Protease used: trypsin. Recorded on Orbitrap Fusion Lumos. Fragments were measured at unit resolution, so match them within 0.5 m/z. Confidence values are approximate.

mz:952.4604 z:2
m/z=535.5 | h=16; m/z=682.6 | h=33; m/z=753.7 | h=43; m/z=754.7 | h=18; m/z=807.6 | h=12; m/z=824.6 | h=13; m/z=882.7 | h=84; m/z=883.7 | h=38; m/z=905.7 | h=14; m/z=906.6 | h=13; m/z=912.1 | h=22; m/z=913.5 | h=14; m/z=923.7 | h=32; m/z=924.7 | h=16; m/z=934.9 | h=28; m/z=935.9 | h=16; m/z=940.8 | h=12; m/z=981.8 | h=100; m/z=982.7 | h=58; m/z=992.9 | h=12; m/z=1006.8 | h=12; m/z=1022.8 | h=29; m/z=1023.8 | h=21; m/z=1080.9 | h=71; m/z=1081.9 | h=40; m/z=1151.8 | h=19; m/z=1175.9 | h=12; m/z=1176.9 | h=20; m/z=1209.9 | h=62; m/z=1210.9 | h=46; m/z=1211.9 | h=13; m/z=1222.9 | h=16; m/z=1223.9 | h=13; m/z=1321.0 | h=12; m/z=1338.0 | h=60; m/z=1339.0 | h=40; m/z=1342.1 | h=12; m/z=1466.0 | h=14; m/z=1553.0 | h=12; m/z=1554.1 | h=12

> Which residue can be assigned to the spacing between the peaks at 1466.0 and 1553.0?
Peak-to-peak difference 87.0; matches serine (S), residue mass 87.0.

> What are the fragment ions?
981.8: y9
882.7: y8
1080.9: y10
1209.9: y11
1338.0: y12
982.7: y9 iso1
1210.9: y11 iso1
753.7: y7
1339.0: y12 iso1
1081.9: y10 iso1
883.7: y8 iso1
682.6: y6
923.7: b8
1022.8: b9
1023.8: b9 iso1
1151.8: b10
754.7: y7 iso1
924.7: b8 iso1
1222.9: b11
535.5: y5
905.7: b8-H2O
1466.0: y13
824.6: b7
1223.9: b11 iso1
1553.0: y14
807.6: b7-NH3
1321.0: y12-NH3
1554.1: y14 iso1

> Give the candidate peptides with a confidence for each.
FGFSQQEVVEAFETSAK
ID confidence: confident

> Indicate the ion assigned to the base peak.
That's y9 at m/z 981.8, in other words the last 9 residues (VEAFETSAK), charge 1+.

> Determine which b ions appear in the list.
b7, b8, b9, b10 and b11.

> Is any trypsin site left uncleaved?
No missed cleavages.

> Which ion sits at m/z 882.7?
The signal at m/z 882.7 corresponds to y8, namely the last 8 residues (EAFETSAK), charge 1+.